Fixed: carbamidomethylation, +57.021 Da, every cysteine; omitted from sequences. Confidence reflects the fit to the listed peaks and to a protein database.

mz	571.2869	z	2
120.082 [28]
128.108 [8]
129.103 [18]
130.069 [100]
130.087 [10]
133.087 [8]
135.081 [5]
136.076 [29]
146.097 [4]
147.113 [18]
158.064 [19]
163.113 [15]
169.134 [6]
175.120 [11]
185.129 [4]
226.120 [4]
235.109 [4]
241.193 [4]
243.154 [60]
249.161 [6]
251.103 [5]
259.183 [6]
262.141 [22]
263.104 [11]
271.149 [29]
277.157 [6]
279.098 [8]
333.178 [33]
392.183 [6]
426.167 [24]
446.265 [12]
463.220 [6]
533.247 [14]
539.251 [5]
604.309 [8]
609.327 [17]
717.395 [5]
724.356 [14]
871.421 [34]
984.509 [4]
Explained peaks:
147.113 → y1 +K
262.141 → y2 +D
333.178 → y3 +A
446.265 → y4 +L
609.327 → y5 +Y
724.356 → y6 +D
871.421 → y7 +F
984.509 → y8 +L
158.064 → b1 +(+26)-M
271.149 → b2 +L
533.247 → b4 +FD
129.103 → y1-18
130.087 → y1-17
130.069 → a1
243.154 → a2
185.129 → int LA
235.109 → int FD-28
249.161 → int YL-28
251.103 → int DY-28
263.104 → int FD
277.157 → int YL
279.098 → int DY
392.183 → int DYL
426.167 → int FDY
463.220 → int DYLA
539.251 → int LFDY
120.082 → immonium F
136.076 → immonium Y
Best hit: (+26)-MLFDYLADK
ID confidence: 90%
Modifications: an acetaldehyde adduct on the N-terminus; Theoretical neutral mass: 1140.5525 Da; Precursor mass error: +5.9 ppm; Explained intensity: 87%; Bond coverage: 8 of 8; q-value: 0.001; From protein: Eukaryotic translation initiation factor 3 subunit E (EIF3E, P60228); Taxon: Homo sapiens; Measured neutral mass: 1140.559 Da

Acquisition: Sample: Homo sapiens. Conditions of this sample: strain: HEK293T; material: nuclear extract; genotype: overexpression of HA-tagged ALKBH5; treatment: anti-HA affinity purification (bait HA-ALKBH5); medium: DMEM with 10% fetal bovine serum; extract: anti-HA immunoprecipitate, in-gel. Enzymatic digestion was performed using trypsin. MS instrument: Q Exactive | fragmentation: HCD.